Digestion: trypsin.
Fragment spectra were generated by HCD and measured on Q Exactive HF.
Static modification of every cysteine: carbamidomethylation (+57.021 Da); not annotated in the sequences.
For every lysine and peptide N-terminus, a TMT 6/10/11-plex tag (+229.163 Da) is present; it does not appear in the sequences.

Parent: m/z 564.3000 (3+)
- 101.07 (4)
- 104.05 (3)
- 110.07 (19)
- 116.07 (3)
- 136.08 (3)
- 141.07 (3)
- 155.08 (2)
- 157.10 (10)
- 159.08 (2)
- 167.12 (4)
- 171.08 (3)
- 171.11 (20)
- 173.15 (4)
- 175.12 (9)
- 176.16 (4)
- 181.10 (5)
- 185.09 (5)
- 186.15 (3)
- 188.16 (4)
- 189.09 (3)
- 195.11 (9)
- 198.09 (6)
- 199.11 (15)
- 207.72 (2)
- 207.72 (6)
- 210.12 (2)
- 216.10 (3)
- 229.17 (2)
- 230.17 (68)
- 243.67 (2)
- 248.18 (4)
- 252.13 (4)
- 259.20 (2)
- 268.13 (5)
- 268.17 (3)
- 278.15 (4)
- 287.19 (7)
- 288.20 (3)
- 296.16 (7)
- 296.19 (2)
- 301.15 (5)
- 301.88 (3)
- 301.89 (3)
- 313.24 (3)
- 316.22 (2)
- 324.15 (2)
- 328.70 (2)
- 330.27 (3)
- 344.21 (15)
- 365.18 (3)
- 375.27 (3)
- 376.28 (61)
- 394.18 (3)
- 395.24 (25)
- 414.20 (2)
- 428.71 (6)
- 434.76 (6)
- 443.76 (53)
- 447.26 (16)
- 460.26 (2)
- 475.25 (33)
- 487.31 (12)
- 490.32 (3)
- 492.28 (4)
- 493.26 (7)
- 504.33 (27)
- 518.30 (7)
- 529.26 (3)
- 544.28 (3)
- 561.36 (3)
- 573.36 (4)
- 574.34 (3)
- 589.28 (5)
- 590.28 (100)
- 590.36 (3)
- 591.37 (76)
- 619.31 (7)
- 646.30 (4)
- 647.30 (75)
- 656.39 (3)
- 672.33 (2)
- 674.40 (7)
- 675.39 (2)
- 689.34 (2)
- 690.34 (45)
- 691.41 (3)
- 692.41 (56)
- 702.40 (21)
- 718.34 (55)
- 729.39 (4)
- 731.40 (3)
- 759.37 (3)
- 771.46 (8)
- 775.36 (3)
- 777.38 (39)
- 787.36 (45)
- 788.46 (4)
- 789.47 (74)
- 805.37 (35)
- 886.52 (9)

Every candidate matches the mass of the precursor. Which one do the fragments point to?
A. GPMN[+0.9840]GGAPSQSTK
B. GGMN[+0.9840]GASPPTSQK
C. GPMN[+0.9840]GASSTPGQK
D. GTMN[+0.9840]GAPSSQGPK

Chosen: B (GGMN[+0.9840]GASPPTSQK).

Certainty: very high
Annotated peaks:
b4+: 590.28
y3+: 591.37
b5+: 647.30
y5+: 789.47
tag ion: 230.17
y1+: 376.28
y4+: 692.41
b6+: 718.34
y6++: 443.76
a6+: 690.34
b7-H2O+: 787.36
a7+: 777.38
b7+: 805.37
b3+: 475.25
y2+: 504.33
y5++: 395.24
internal-PT-CO: 171.11
a3+: 447.26
internal-PT: 199.11
b2+: 344.21
y2-NH3+: 487.31
internal-SP-CO: 157.10
y6+: 886.52
internal-PP: 195.11
y5-H2O+: 771.46
internal-PPT: 296.16
y4-H2O+: 674.40
b1+: 287.19
a5+: 619.31
y6-H2O++: 434.76
internal-SQ-H2O: 198.09
internal-SP: 185.09
internal-PT-H2O: 181.10
internal-PP-CO: 167.12
imm. Q: 101.07
internal-PPT-H2O: 278.15
y3-H2O+: 573.36
internal-AS-H2O: 141.07
y3-NH3+: 574.34
internal-TS-H2O: 171.08
internal-TS: 189.09
imm. M: 104.05
internal-SQ: 216.10
a2+: 316.22
y3++: 296.19
a1+: 259.20
internal-AS: 159.08
internal-PTSQ: 414.20
y4-NH3+: 675.39